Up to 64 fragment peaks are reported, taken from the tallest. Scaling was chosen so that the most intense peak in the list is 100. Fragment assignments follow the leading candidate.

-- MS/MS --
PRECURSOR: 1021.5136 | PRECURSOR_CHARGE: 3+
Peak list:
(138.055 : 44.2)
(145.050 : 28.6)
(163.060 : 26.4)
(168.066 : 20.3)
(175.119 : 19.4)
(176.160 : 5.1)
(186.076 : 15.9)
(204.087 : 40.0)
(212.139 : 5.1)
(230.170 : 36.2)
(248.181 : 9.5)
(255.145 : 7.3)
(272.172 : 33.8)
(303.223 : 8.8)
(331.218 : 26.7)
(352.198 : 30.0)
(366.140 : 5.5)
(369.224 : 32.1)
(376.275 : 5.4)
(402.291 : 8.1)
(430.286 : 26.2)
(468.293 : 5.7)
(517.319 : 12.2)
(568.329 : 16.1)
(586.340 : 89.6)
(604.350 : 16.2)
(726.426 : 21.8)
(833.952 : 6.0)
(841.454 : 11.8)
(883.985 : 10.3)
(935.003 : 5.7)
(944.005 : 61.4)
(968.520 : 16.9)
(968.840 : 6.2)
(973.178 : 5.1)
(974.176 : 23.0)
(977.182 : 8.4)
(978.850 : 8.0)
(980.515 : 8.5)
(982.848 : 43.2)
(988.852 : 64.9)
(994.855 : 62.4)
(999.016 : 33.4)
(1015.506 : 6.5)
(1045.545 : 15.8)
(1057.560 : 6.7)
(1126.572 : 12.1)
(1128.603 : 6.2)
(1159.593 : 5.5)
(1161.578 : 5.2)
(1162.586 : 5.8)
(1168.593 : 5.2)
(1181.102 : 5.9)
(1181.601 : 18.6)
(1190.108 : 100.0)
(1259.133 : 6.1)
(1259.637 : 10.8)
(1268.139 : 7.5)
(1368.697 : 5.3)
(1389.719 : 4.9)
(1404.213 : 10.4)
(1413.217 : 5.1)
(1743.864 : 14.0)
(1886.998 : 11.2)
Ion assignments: y1 = 175.119, y2 = 272.172, y3 = 369.224, y4 = 468.293, y10 = 1057.560, y11 = 1128.603, y12 = 1259.637, y18 = 1743.864, y20^2+ = 999.016, b1 = 331.218, b2 = 430.286, b3 = 517.319, b4 = 604.350, y2-NH3 = 255.145, y3-NH3 = 352.198, y24-H3PO4^2+ = 1181.102, y26-H3PO4^2+ = 1268.139, b4-H2O = 586.340, b8-H3PO4 = 968.520, a1 = 303.223, a2 = 402.291, prec-H3PO4^3+ = 988.852, prec-H2O^3+ = 1015.506, intact tag = 230.170
Call: [TMT6plex]-TVSSPPTS[Phospho]PRPGSAATMASSTSNIVPPR, 0.65; [TMT6plex]-TVSS[Phospho]PPTSPRPGSAATMASSTSNIVPPR, 0.15; [TMT6plex]-TVSSPPT[Phospho]SPRPGSAATMASSTSNIVPPR, 0.05
Measured neutral mass: 3061.519 Da

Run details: The sample under study is from Rattus norvegicus. Sample conditions: strain: INS-1E; material: cell lysate; medium: Krebs-Ringer bicarbonate HEPES buffer; extract: TiO2 phosphopeptide-enriched; multiplexed conditions: high glucose 16.7 mM and low glucose 2.5 mM at 5, 30 and 60 min. The proteins had been digested by trypsin. Instrument used: LTQ Orbitrap Elite.